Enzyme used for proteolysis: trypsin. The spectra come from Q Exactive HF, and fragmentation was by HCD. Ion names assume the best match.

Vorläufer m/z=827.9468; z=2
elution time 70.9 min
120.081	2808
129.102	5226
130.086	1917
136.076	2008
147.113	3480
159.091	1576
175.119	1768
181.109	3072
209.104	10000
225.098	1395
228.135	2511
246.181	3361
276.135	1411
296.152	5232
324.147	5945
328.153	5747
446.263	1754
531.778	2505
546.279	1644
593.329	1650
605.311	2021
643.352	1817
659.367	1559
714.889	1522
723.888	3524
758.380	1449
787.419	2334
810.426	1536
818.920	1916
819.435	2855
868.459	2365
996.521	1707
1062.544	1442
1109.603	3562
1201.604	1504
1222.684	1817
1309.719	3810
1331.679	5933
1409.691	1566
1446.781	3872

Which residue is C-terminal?
K (lysine).

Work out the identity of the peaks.
147.113: y1
246.181: y2
446.263: y4
593.329: y5
868.459: y7
996.521: y8
1109.603: y9
1222.684: y10
1309.719: y11
1446.781: y12
723.888: y12(2+)
209.104: b2
546.279: b5
659.367: b6
787.419: b7
1062.544: b9
531.778: b9(2+)
605.311: b10(2+)
1409.691: b12
129.102: y1-18
130.086: y1-17
714.889: y12-18(2+)
328.153: b3-18
181.109: a2
819.435: precursor-17(2+)
225.098: internal HS
276.135: internal QF
120.081: imm. F

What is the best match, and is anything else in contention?
  HAHSILQFQFAEVK, confident

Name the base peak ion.
mz=209.104; ion=b2; description=the first 2 residues (HA), charge 1+

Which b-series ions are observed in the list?
b2, b5, b6, b7, b9, b10 and b12.

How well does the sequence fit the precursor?
Compared with the calculated m/z (827.9386), the error amounts to +9.9 ppm.

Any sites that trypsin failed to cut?
Missed sites: 0.